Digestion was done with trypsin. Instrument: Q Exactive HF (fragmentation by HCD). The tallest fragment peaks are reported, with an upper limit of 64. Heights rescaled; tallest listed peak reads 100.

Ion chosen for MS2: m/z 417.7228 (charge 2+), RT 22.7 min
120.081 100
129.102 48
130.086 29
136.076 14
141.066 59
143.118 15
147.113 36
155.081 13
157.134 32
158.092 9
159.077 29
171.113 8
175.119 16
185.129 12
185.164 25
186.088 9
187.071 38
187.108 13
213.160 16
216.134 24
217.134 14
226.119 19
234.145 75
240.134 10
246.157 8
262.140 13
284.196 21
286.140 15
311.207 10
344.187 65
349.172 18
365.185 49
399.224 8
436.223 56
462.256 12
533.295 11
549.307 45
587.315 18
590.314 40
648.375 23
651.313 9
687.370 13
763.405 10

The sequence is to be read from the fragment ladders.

With m/z 417.7228 and charge 2+, the precursor has a neutral mass of 833.431 Da.

The y ions, taken from the C-terminus, build up from water plus a proton (19.018):
y1 147.113: +128.095 = K
y2 234.145: +87.032 = S
y3 365.185: +131.040 = M
y4 436.223: +71.038 = A
y5 549.307: +113.084 = L/I
y6 648.375: +99.068 = V
y7 763.405: +115.030 = D
Subtracting the last y ion from MH+: 71.03 = A

b fragments, read from the N-terminus, starting with one proton (1.007):
b? 187.071: +186.064 = perhaps W, or A + D, or E + G (order unknown)
b? 286.140: +99.069 = V
b? 399.224: +113.084 = L/I

Peptide match ADVLAMSK; calc. mass 833.432 Da. The masses do not tell L from I, so that choice is not read from the ladders.

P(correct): 99%
Peak labels: {"y(1)-H2O": 129.102, "y(1)-NH3": 130.086, "y(1)": 147.113, "a(2)": 159.077, "b(2)": 187.071, "y(2)-H2O": 216.134, "y(2)": 234.145, "int VLA": 284.196, "b(3)": 286.140, "y(3)": 365.185, "b(4)": 399.224, "y(4)": 436.223, "y(5)": 549.307, "y(6)": 648.375, "y(7)": 763.405}